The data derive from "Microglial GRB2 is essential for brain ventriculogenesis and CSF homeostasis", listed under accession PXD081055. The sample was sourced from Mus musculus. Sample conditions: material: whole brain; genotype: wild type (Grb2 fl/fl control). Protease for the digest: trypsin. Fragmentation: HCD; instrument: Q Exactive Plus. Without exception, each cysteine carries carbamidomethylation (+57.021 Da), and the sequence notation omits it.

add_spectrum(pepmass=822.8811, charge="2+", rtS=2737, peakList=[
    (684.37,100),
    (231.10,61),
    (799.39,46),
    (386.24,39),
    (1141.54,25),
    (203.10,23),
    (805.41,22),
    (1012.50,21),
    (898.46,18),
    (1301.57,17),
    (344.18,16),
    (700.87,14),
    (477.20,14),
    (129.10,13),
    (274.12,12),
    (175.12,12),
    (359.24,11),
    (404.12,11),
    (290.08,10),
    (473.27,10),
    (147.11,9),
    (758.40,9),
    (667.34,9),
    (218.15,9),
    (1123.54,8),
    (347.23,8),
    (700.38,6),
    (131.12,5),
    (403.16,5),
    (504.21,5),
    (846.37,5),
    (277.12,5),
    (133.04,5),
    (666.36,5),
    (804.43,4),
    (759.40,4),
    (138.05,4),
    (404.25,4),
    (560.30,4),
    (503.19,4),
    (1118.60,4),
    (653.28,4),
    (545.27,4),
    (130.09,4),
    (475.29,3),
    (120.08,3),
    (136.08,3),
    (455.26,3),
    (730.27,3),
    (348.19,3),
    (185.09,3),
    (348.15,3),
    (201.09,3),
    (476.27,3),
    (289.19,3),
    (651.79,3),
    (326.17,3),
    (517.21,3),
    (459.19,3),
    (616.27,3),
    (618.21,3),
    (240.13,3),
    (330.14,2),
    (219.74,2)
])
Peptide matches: {"TELCENVDPNSPAAK": "99%"}
Mods: only the fixed ones
Precursor mass error: +0.9 ppm
Intensity explained: 74%
Cleavages seen: 12 of 14
From protein: Metabotropic glutamate receptor 7 (Grm7, Q68ED2)
Protein positions: 890-904
Organism: Mus musculus
Precursor neutral mass: 1643.748 Da
Order not shown by the fragments: T1-E2, P9-N10
What each peak is: y1 at 147.11, y2 at 218.15, y3 at 289.19, y4 at 386.24, y5 at 473.27, y7 at 684.37, y8 at 799.39, y9 at 898.46, y10 at 1012.50, y11 at 1141.54, y12 at 1301.57, b2 at 231.10, b3 at 344.18, b4 at 504.21, b7 at 846.37, y1-H2O at 129.10, y1-NH3 at 130.09, y5-H2O at 455.26, y7-H2O at 666.36, y7-NH3 at 667.34, y11-H2O at 1123.54, b3-H2O at 326.17, b6-NH3 at 730.27, a2 at 203.10, int SP at 185.09, int PAA at 240.13, int LC at 274.12, int CE at 290.08, int ELC at 403.16, int CEN at 404.12, int CENV at 503.19, int LCEN at 517.21, immonium C(cam) at 133.04